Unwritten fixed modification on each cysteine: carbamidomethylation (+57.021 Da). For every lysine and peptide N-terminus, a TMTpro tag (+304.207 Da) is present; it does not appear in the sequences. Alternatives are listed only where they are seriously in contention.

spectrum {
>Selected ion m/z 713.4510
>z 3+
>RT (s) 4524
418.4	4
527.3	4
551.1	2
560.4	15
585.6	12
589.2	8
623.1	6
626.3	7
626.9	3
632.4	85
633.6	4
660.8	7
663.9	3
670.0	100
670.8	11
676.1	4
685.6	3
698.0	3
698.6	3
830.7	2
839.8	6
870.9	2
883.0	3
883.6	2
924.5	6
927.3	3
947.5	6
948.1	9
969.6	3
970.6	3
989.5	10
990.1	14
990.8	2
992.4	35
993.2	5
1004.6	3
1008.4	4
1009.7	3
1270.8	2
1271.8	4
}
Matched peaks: 560.4 -> y5 | 969.6 -> y10 | 585.6 -> b2^2+ +KK | 698.0 -> b5^2+ +PAG | 839.8 -> b8^2+ +PSV | 883.0 -> b9^2+ +S | 947.5 -> b10^2+ +E | 632.4 -> b10^3+
Candidate: KKPAGPSVSELI
Confidence in the match: probable
Formula: C79[13C]21H171N17[15N]6O26; Precursor error: +0.9 ppm; Cleavages seen: 6 of 11; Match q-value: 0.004; Taxon: Mus musculus; Order taken from the database: K1-K2, P3-G5, P6-S7

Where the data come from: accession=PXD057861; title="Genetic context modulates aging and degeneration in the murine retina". The sample under study is from Mus musculus. Recorded for this sample: material: retina; mixed conditions: nine mouse strains at 4, 12 and 18 months, both sexes, plus pooled carrier channel. Digest: trypsin. Instrument and fragmentation method: Orbitrap Eclipse, CID. Fragment tolerance: 0.5 m/z.